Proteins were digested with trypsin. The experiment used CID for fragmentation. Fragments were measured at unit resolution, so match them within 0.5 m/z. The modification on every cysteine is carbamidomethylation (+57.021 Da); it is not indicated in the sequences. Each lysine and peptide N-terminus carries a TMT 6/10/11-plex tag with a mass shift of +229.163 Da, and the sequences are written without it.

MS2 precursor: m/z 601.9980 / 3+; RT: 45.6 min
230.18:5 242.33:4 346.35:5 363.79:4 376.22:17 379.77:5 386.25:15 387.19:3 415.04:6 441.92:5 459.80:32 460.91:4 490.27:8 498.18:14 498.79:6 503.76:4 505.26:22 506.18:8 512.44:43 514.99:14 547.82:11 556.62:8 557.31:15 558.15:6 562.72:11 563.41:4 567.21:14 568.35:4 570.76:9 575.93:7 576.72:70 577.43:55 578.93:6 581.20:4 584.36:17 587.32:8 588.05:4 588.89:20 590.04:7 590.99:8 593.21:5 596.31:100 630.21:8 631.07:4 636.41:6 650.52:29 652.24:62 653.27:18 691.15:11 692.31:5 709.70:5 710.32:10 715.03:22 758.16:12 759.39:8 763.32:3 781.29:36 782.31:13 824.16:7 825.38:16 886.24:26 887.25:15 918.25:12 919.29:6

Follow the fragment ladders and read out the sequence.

For precursor m/z 601.9980 and charge 3+: neutral mass 1802.972 Da.

y ladder, starting at 19.018 for water plus a proton, read from the C-terminus:
y1 376.22: +357.20 = K(+229.16)
y2 505.26: +129.04 = E
y3 652.24: +146.98 = F
y4 781.29: +129.05 = E
y5 918.25: +136.96 = H
Difference between MH+ and the last y ion: 885.73 = an open gap

b ladder (N-terminus first), start = proton (1.007):
b ion 386.25: +385.24 = a gap (could be R, or G + V, after taking off the terminal +229.16, in either order)
b ion 630.21: +243.96 = a gap (could be D + E, or F + P, or L/I + M, or M(+15.99) + P, in either order)
b ion 758.16: +127.95 = Q
b ion 886.24: +128.08 = Q

Sequence with mass gaps: [gap 385.24][gap 243.96]QQHEFEK.

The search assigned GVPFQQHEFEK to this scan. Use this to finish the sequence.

Gap 385.24 -> [TMT6plex]-GV (385.253)
Gap 243.96 -> PF (244.121)
Calculated mass 1802.972 Da; observed 1802.972 Da.

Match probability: 0.99
Peak identities: 376.22 is y1; 505.26 is y2; 652.24 is y3; 781.29 is y4; 918.25 is y5; 459.80 is y5++; 710.32 is y9++; 386.25 is b2; 630.21 is b4; 758.16 is b5; 379.77 is b5++; 886.24 is b6; 512.44 is b7++; 576.72 is b8++; 650.52 is b9++; 715.03 is b10++; 763.32 is y4-H2O; 596.31 is p-H2O+++; 387.19 is b2 isotope; 506.18 is y2 isotope; 631.07 is b4 isotope; 653.27 is y3 isotope; 782.31 is y4 isotope; 887.25 is b6 isotope; 919.29 is y5 isotope